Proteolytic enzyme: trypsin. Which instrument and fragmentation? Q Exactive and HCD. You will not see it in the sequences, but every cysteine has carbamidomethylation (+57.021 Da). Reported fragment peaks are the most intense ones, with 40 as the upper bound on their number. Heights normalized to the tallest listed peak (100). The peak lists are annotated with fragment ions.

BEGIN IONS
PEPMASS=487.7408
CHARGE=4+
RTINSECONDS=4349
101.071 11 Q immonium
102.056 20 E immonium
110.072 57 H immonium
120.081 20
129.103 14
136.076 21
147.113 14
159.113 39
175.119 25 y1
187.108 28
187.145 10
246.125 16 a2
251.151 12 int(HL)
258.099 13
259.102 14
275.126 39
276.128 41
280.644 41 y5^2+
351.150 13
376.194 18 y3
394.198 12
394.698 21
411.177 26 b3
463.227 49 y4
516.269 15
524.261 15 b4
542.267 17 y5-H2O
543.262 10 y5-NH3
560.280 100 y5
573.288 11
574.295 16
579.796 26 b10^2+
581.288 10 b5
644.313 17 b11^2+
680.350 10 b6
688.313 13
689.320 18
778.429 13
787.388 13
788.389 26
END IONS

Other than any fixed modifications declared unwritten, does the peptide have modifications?
None.

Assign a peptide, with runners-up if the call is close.
SWHLGVVHQNETPSSNR 0.99

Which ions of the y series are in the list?
y1, y3, y4 and y5.